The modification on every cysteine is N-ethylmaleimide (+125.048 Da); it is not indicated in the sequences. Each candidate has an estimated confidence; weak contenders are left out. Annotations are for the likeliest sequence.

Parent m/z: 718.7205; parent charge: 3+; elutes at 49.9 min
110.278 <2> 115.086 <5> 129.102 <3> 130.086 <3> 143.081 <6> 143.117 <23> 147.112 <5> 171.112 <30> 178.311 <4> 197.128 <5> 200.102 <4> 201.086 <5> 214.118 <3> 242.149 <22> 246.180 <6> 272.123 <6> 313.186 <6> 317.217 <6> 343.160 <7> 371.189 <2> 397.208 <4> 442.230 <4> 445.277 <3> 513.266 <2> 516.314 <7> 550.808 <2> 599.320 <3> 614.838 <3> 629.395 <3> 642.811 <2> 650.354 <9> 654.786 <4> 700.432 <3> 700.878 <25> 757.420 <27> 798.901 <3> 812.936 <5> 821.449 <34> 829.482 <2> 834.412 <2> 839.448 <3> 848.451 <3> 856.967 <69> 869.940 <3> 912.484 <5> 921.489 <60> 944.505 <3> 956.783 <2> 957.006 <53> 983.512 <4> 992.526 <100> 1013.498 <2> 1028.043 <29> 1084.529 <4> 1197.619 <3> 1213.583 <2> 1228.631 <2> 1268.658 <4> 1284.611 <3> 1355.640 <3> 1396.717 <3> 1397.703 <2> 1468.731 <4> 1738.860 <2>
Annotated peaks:
147.112 → y1 +K
246.180 → y2 +V
317.217 → y3 +A
445.277 → y4 +Q
516.314 → y5 +A
629.395 → y6 +I
700.432 → y7 +A
829.482 → y8 +E
944.505 → y9 +D
550.808 → y10^2 +R
614.838 → y11^2 +Q
650.354 → y12^2 +A
700.878 → y13^2 +T
757.420 → y14^2 +L
821.449 → y15^2 +Q
856.967 → y16^2 +A
921.489 → y17^2 +E
957.006 → y18^2 +A
992.526 → y19^2 +A
1028.043 → y20^2 +A
171.112 → b2 +VA
242.149 → b3 +A
313.186 → b4 +A
442.230 → b5 +E
513.266 → b6 +A
129.102 → y1-H2O
130.086 → y1-NH3
812.936 → y15-NH3^2
848.451 → y16-NH3^2
912.484 → y17-H2O^2
983.512 → y19-H2O^2
143.117 → a2
115.086 → int(AA-CO)
143.081 → int(AA)
200.102 → int(AQ)
201.086 → int(AE)
214.118 → int(AAA)
272.123 → int(AAE)
343.160 → int(AAAE)
Proposed peptide: VAAAEAQLTAQRDEAIAQAVK 99%
Modifications: none; Chemical formula: C91H156N28O32; Theoretical neutral mass: 2153.1440 Da; Error: -2.0 ppm; Explained intensity: 89%; Bonds covered: 20 of 20; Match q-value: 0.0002

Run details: Species listed for the study: Yarrowia lipolytica and Rhodotorula toruloides. Sample details: strain: IFO0880; material: cells; method: label-free data-dependent acquisition, Orbitrap Fusion Lumos. Protein digestion was performed with trypsin. MS2 fragmentation method: HCD.